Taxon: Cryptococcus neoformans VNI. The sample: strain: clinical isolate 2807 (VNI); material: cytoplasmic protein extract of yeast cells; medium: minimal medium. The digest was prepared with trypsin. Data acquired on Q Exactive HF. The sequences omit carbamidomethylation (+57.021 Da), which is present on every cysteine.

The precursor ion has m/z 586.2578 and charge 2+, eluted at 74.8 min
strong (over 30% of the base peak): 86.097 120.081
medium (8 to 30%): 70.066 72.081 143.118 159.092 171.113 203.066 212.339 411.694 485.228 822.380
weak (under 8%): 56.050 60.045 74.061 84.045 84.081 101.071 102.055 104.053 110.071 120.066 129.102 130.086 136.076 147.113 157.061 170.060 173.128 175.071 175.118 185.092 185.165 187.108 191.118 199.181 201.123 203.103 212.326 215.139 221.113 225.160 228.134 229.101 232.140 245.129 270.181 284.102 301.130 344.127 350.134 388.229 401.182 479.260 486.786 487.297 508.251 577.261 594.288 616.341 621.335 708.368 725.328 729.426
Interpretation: SDFPMDGGAFK
ID confidence: high
Modified residues: none | Elemental formula: C52H74N12O17S | Monoisotopic mass: 1170.5016 Da | Precursor mass error: -0.4 ppm | Cleavages seen: 6 of 10 | Source protein: Glycogen debranching enzyme (CNAG_04879, J9VS96) | Location: 98-108 | Observed mass: 1170.501 Da | Order taken from the database: S1-D2, G7-F10
Matched peaks: {"60.045": "a1+", "70.066": "Imm-P", "84.081": "Imm-K-NH3", "104.053": "Imm-M", "120.081": "Imm-F", "129.102": "y1-H2O+", "130.086": "y1-NH3+", "147.113": "y1+", "175.071": "a2+", "203.066": "b2+", "229.101": "int. PM", "245.129": "int. FP", "344.127": "int. PMD", "350.134": "b3+", "411.694": "y8++", "479.260": "y5+", "485.228": "y9++", "594.288": "y6+", "725.328": "y7+", "822.380": "y8+"}